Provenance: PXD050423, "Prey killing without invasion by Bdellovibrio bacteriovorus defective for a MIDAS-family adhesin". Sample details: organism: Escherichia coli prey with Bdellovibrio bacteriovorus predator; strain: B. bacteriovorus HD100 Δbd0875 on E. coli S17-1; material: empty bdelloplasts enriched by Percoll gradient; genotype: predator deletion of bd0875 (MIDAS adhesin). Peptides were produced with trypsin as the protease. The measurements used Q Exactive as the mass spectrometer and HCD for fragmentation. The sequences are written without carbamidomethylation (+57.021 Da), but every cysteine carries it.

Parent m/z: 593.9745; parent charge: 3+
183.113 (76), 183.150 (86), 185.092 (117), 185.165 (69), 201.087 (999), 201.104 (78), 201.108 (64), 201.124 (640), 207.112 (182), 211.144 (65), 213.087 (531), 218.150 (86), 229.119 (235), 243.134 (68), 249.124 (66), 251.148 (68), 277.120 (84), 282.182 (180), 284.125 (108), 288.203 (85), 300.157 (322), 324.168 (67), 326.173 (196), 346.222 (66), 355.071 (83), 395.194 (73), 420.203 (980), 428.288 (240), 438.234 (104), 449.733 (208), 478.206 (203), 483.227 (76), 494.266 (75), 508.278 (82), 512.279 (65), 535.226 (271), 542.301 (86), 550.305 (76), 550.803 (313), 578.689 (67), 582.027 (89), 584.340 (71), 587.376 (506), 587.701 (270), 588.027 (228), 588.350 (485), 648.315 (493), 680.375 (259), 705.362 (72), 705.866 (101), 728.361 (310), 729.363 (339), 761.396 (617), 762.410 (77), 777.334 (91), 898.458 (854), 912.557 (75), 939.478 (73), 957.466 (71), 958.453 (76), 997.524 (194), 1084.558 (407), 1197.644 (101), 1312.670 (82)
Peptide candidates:
#1 AEVAPDLSVHLLDGMGR	99%
PTMs: none; Precursor mass error: +1.8 ppm; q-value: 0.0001; Observed mass: 1778.902 Da; Stretches of unproven order: A1-E2, G14-R17
Fragment ions:
183.113 76 int(LS-H2O)
183.150 86 unknown
185.092 117 int(PD-CO)
185.165 69 unknown
201.087 999 b2
201.104 78 unknown
201.108 64 unknown
201.124 640 int(LS)
207.112 182 unknown
211.144 65 unknown
213.087 531 int(PD)
218.150 86 unknown
229.119 235 int(EV)
243.134 68 unknown
249.124 66 unknown
251.148 68 int(HL)
277.120 84 unknown
282.182 180 unknown
284.125 108 int(APD)
288.203 85 unknown
300.157 322 b3
324.168 67 int(SVH)
326.173 196 int(PDL)
346.222 66 unknown
355.071 83 unknown
395.194 73 unknown
420.203 980 y4
428.288 240 unknown
438.234 104 unknown
449.733 208 y8++
478.206 203 unknown
483.227 76 unknown
494.266 75 unknown
508.278 82 unknown
512.279 65 unknown
535.226 271 y5
542.301 86 unknown
550.305 76 unknown
550.803 313 unknown
578.689 67 unknown
582.027 89 unknown
584.340 71 unknown
587.376 506 unknown
587.701 270 unknown
588.027 228 unknown
588.350 485 unknown
648.315 493 y6
680.375 259 unknown
705.362 72 y13++
705.866 101 y13++ isotope
728.361 310 unknown
729.363 339 unknown
761.396 617 y7
762.410 77 unknown
777.334 91 unknown
898.458 854 y8
912.557 75 unknown
939.478 73 unknown
957.466 71 unknown
958.453 76 unknown
997.524 194 y9
1084.558 407 y10
1197.644 101 y11
1312.670 82 y12